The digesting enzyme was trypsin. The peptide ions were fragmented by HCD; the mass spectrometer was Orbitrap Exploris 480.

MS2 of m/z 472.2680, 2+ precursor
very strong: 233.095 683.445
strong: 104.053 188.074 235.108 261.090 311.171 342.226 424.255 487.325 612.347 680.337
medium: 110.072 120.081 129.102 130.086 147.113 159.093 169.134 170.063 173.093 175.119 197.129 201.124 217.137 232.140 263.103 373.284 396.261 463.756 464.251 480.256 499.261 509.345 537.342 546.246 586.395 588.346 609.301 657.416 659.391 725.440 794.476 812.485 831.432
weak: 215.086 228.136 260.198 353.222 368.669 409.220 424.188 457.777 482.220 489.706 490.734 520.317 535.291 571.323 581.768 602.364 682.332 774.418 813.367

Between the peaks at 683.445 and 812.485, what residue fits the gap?
The observed gap, 129.040, agrees with the residue mass of glutamate (E), 129.043.

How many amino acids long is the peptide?
The peptide has 8 residues.

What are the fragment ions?
147.11 is y1 +K, 260.20 is y2 +L, 373.28 is y3 +L, 487.33 is y4 +N, 586.40 is y5 +V, 683.45 is y6 +P, 342.23 is y6^2, 812.49 is y7 +E, 261.09 is b2 +ME, 129.10 is y1-H2O, 130.09 is y1-NH3, 794.48 is y7-H2O, 233.10 is a2, 463.76 is p-NH3^2, 169.13 is int(PV-CO), 197.13 is int(PV), 228.14 is int(NL), 311.17 is int(PVN), 424.26 is int(PVNL), 537.34 is int(PVNLL), 104.05 is M immonium

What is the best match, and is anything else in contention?
  MEPVNLLK (99%)

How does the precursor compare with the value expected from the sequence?
The calculated m/z equals 472.2677; accordingly, the error equals +0.6 ppm.

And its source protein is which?
Thymidylate synthase (Amuc_0494, B2UNW2), residues 1 to 8.